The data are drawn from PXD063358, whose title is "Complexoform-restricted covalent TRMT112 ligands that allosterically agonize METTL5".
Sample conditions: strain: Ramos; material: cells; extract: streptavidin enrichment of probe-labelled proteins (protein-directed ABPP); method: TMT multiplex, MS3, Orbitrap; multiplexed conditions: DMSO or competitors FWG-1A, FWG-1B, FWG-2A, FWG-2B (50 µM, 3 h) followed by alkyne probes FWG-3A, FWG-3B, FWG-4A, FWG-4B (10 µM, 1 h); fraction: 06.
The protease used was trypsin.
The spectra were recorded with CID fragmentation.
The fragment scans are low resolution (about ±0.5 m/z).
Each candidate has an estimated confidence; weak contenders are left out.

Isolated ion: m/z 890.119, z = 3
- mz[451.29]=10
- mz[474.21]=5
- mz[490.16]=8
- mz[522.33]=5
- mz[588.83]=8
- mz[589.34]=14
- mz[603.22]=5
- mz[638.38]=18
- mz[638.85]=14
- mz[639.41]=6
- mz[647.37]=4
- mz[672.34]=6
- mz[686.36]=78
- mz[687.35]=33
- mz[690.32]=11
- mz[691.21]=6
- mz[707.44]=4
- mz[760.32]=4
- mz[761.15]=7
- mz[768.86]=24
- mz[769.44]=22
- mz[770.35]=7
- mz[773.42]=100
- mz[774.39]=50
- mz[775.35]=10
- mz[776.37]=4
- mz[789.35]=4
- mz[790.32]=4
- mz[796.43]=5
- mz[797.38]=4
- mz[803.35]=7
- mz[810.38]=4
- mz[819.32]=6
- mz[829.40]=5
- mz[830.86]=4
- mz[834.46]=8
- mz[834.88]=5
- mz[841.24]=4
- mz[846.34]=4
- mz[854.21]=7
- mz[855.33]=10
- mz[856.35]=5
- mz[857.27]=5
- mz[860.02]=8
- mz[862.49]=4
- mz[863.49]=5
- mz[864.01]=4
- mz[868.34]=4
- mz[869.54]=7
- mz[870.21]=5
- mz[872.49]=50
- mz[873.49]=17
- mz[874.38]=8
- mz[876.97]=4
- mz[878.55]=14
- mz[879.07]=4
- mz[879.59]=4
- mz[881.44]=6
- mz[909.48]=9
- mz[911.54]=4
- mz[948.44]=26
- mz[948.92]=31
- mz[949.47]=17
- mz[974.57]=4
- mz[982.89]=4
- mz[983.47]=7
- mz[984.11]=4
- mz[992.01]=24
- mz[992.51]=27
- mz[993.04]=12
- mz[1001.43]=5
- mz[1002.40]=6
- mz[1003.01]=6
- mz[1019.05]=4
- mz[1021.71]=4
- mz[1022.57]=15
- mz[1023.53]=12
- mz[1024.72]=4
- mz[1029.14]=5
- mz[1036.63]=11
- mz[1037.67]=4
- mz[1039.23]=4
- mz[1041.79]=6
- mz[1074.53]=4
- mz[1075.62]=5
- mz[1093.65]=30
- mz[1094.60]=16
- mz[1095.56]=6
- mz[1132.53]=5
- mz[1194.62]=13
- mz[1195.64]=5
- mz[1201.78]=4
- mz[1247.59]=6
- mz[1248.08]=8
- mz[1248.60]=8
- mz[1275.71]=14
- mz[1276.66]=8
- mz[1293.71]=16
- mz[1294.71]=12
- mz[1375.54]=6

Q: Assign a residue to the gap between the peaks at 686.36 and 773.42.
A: Here the gap is 87.06, a match for serine (S) with its residue mass of 87.03.

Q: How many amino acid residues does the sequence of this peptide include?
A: It has 21 residues.

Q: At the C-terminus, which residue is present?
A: R (arginine).

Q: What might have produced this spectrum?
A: (tmtpro)-AYQELLATVNEMDISPDEAVR
Match confidence: 99%
Close rivals: none in contention

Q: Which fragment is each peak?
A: {"474.21": "y4", "589.34": "y5", "686.36": "y6", "687.35": "y6 M+1", "768.86": "b11 2+", "773.42": "y7", "774.39": "y7 M+1", "796.43": "b4", "834.46": "b12 2+", "909.48": "b5", "948.92": "b14 2+", "992.01": "b15 2+", "1022.57": "b6", "1023.53": "b6 M+1", "1075.62": "b7-H2O", "1093.65": "b7", "1094.60": "b7 M+1", "1132.53": "y10", "1194.62": "b8", "1195.64": "b8 M+1", "1248.08": "b20 2+", "1275.71": "b9-H2O", "1276.66": "b9-H2O M+1", "1293.71": "b9", "1294.71": "b9 M+1", "1375.54": "y12"}

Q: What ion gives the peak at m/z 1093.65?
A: The ion b7 accounts for m/z 1093.65: the first 7 residues (AYQELLA), charge 1+.

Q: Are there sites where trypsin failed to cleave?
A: It has none.

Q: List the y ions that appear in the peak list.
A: y4, y5, y6, y7, y10 and y12.